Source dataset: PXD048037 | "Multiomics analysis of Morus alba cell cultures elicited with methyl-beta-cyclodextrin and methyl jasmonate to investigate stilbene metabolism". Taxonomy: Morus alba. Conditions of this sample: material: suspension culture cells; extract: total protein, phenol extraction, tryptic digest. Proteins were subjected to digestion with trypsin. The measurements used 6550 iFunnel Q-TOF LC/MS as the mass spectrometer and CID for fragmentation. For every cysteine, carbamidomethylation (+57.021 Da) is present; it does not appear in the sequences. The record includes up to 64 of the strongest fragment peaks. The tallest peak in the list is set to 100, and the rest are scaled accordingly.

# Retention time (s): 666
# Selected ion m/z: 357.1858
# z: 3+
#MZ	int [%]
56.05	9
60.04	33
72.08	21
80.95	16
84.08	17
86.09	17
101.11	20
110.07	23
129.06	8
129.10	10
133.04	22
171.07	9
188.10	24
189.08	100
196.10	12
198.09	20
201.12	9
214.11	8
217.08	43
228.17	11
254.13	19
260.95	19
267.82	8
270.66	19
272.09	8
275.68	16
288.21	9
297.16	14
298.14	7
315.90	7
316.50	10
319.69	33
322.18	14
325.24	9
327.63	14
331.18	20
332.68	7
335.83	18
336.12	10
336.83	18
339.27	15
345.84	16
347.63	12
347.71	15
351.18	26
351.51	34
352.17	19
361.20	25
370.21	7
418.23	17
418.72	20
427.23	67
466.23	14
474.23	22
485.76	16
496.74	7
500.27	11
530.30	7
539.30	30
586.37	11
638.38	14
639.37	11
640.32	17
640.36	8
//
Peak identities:
y2 +LR: 288.21
y5 +GGH: 539.30
y6 +V: 638.38
y6++: 319.69
y7++ +T: 370.21
y8++ +N: 427.23
b2 +SE: 217.08
y7-H2O++: 361.20
y8-H2O++: 418.23
y8-NH3++: 418.72
a1: 60.04
a2: 189.08
prec-H2O+++: 351.18
prec-NH3+++: 351.51
int TV: 201.12
Imm-V: 72.08
Imm-L/I: 86.09
Imm-H: 110.07
Candidates: {"SENTVGGHLR": "probable, 90%"}
Calculated mass: 1068.5312 Da
Precursor mass error: +4.1 ppm
Explained intensity: 46%
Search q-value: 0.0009
Cleavage: one end was not made by the enzyme
Order not shown by the fragments: S1-E2, G6-H8, L9-R10